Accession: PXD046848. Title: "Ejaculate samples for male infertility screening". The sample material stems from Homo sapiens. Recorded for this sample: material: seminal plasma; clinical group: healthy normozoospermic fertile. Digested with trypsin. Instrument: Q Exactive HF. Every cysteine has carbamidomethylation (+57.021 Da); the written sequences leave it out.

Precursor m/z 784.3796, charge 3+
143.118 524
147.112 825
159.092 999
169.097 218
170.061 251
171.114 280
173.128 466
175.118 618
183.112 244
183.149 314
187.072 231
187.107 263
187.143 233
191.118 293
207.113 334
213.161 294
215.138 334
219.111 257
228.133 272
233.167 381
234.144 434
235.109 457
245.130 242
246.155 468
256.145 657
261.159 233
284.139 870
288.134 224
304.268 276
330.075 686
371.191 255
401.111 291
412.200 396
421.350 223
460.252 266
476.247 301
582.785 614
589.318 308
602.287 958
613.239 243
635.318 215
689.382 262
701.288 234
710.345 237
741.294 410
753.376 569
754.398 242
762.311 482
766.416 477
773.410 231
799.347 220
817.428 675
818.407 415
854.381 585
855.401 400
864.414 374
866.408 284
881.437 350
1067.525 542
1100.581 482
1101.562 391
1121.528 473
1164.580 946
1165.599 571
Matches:
#1 AFCSFQIYAVPWQGTM(+15.99)TLSK 0.99
Molecular formula: C108H159N25O30S2
Mass error: +1.9 ppm
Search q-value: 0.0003
Precursor neutral mass: 2350.117 Da
Stretches of unproven order: A1-F2, C3-F5, Y8-V10, G14-L18
Peak assignments: y1 147.112 | y2 234.144 | y7 753.376 | y8 881.437 | y9 1067.525 | y10 1164.580 | y10(2+) 582.785 | b2 219.111 | b5 613.239 | b6 741.294 | b7 854.381 | y7-64 689.382 | y8-17 864.414 | a2 191.118 | internal SFQI 476.247 | imm W 159.092